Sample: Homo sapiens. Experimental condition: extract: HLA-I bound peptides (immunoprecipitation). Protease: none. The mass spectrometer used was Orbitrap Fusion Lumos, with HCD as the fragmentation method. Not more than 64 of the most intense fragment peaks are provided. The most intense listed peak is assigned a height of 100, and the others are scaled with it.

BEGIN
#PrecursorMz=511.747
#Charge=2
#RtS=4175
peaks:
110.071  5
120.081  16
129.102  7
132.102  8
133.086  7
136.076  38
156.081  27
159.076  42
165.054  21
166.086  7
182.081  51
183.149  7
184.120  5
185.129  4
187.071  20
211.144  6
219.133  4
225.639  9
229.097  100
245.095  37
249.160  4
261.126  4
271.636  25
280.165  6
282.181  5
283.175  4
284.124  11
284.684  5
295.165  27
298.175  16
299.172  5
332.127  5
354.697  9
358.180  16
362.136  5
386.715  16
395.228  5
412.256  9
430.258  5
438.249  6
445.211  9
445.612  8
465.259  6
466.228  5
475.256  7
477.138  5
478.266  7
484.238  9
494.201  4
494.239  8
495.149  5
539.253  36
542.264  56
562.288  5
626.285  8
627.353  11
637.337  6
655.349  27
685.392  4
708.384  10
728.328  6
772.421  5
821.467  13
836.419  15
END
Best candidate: DAPLSPM(+15.99)LY, high, 99%
Formula: C46H71N9O15S; Calculated monoisotopic mass: 1021.4790 Da; Share of listed intensity explained: 48%; Bond coverage: 6 of 8; Protein match: Forkhead box protein O3 (FOXO3, O43524); Protein positions: 340-348; Protein's organism: Homo sapiens; Precursor neutral mass: 1021.479 Da
Peak annotations: int(PLSPM(+15.99)) 542.264 | y1 182.081 | a2 159.076 | imm(Y) 136.076 | y4 539.253 | int(PLSPM(+15.99)L) 655.349 | y2 295.165 | b2 187.071 | int(PLS) 298.175 | int(PM(+15.99)L) 358.180 | y7 836.419 | b3 284.124 | int(LSPM(+15.99)) 445.211 | b5 484.238 | y5 626.285 | y4-CH4SO 475.256 | b7 728.328 | int(PLS-H2O) 280.165 | int(SPM(+15.99)) 332.127 | y5-CH4SO 562.288 | y7-CH4SO 772.421 | int(PLSP) 395.228 | int(APL) 282.181 | b5-H2O 466.228